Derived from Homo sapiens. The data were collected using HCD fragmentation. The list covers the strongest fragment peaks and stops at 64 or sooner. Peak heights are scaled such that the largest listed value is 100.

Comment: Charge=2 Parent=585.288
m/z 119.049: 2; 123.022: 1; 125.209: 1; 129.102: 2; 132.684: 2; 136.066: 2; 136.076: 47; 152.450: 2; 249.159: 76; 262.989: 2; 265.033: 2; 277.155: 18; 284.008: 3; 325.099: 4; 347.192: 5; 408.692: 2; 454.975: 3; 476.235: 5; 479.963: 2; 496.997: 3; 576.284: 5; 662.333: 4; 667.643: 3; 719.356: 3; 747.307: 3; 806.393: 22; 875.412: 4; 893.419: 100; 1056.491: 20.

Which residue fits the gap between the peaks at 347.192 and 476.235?
The gap amounts to 129.043; the matching residue is glutamate (E) at residue mass 129.043.

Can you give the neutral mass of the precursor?
The value is 1168.561 Da, the product of (m/z − 1.00728) and 2.

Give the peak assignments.
  347.192 y_3+
  476.235 y_4+
  662.333 y_6+
  719.356 y_7+
  806.393 y_8+
  893.419 y_9+
  1056.491 y_10+
  277.155 b_2+
  129.102 y_1-H2O+
  875.412 y_9-H2O+
  249.159 a_2+
  576.284 precursor-H2O++
  136.076 immonium Y

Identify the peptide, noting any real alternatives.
{"IYSSGSVEAQ[+0.9840]K": 0.99}

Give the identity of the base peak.
Peak at m/z 893.419, assigned y_9+: the last 9 residues (SSGSVEAQK), charge 1+.

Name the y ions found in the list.
y3, y4, y6, y7, y8, y9 and y10.

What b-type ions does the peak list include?
b2.

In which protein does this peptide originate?
Enolase-phosphatase E1 (ENOPH1, Q9UHY7), residues 151 to 161.